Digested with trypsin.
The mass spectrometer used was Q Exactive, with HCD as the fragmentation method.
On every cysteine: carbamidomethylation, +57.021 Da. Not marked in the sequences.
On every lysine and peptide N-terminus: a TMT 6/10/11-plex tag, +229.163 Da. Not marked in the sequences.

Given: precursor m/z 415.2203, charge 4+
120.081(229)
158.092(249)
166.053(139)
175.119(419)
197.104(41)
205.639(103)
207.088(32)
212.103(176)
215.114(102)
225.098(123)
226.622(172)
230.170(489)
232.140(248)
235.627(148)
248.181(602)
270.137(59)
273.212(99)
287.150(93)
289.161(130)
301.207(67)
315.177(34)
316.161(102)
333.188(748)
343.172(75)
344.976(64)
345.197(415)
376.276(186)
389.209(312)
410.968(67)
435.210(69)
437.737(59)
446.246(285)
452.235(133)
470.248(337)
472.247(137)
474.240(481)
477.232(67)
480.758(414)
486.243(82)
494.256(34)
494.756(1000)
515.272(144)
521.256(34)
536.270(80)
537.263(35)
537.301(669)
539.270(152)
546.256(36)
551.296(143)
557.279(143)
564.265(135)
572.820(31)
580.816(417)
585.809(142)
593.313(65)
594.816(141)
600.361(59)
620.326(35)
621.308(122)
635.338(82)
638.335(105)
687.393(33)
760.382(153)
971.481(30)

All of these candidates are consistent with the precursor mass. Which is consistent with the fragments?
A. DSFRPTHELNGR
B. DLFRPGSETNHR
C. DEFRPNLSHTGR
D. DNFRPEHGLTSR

C, DEFRPNLSHTGR.

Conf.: high
Interpreted peaks:
175.119	y1
232.140	y2
333.188	y3
470.248	y4
235.627	y4^2
557.279	y5
345.197	b1
474.240	b2
621.308	b3
389.209	b4^2
437.737	b5^2
494.756	b6^2
551.296	b7^2
594.816	b8^2
158.092	y1-NH3
215.114	y2-NH3
315.177	y3-H2O
316.161	y3-NH3
452.235	y4-H2O
226.622	y4-H2O^2
539.270	y5-H2O
270.137	y5-H2O^2
760.382	b4-NH3
971.481	b6-NH3
486.243	b6-NH3^2
585.809	b8-H2O^2
446.246	a2
593.313	a3
410.968	precursor-NH3^4
197.104	int SH-CO
207.088	int SH-H2O
212.103	int PN
225.098	int SH
515.272	int FRPN
120.081	imm F
230.170	intact tag